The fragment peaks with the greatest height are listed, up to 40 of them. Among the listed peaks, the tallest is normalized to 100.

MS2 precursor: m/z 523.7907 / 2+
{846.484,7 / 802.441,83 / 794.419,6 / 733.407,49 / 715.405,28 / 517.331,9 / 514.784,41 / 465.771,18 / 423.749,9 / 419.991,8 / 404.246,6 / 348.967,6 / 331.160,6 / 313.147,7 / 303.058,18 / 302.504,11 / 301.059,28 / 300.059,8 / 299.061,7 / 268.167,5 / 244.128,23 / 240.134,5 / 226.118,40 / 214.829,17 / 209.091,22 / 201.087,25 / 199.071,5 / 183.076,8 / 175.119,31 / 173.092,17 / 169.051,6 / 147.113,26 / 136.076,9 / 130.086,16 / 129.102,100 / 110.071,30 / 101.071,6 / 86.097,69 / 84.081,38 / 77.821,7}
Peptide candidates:
1. EAISEIKEK [99%]
PTMs: none
Molecular formula: C45H79N11O17
Monoisotopic mass: 1045.5655 Da
Error: +1.2 ppm
Backbone bonds with an ion: 5 of 8
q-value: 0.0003
Protein: Very long-chain fatty acid transport protein (100119540, A0A7M7H2M5)
Species: Nasonia vitripennis
Neutral mass: 1045.567 Da
Fragment matches:
| m/z | ion |
|---|---|
| 147.11 | y1 |
| 404.25 | y3 |
| 517.33 | y4 |
| 733.41 | y6 |
| 846.48 | y7 |
| 423.75 | y7++ |
| 201.09 | b2 |
| 129.10 | y1-H2O |
| 130.09 | y1-NH3 |
| 715.41 | y6-H2O |
| 183.08 | b2-H2O |
| 173.09 | a2 |
| 514.78 | precursor-H2O++ |
| 84.08 | K-NH3 immonium |
| 86.10 | L/I immonium |

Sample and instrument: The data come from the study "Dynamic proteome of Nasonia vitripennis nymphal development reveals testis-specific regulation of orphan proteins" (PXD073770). This sample is of Nasonia vitripennis origin. Peptides were produced with trypsin as the protease. MS instrument: Q Exactive HF.